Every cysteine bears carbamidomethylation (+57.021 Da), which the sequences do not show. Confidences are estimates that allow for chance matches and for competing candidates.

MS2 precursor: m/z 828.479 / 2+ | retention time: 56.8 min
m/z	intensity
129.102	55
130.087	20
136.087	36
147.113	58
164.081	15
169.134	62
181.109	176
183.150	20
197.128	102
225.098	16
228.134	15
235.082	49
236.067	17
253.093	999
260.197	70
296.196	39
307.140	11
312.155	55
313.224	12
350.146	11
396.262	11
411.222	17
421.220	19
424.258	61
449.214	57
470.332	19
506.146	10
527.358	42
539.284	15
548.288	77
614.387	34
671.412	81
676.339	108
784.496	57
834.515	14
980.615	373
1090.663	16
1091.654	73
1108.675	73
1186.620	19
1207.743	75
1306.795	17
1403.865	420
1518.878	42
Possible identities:
#1 HDPVVQPVLGSGPILK | 99%
Formula: C76H126N20O21
Matched intensity: 91%
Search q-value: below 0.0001
Stretches of unproven order: P7-V8, P13-I14
Labelled peaks:
129.102	55	y1-H2O
130.087	20	y1-NH3
136.087	36	none
147.113	58	y1
164.081	15	none
169.134	62	int PV-CO
181.109	176	none
183.150	20	none
197.128	102	int PV
225.098	16	a2
228.134	15	int VQ
235.082	49	b2-H2O
236.067	17	none
253.093	999	b2
260.197	70	y2
296.196	39	int PVV
307.140	11	none
312.155	55	int DPV
313.224	12	none
350.146	11	b3
396.262	11	none
411.222	17	int DPVV
421.220	19	a4
424.258	61	int PVVQ
449.214	57	b4
470.332	19	y4
506.146	10	none
527.358	42	y5
539.284	15	none
548.288	77	b5
614.387	34	y6
671.412	81	y7
676.339	108	b6
784.496	57	y8
834.515	14	none
980.615	373	y10
1090.663	16	y11-H2O
1091.654	73	y11-NH3
1108.675	73	y11
1186.620	19	b12
1207.743	75	y12
1306.795	17	y13
1403.865	420	y14
1518.878	42	y15

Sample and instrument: In terms of species, the sample is from Microbacterium sp. Sample conditions: strain: HG3. The peptides come from proteins digested with trypsin. Instrument | Q Exactive HF.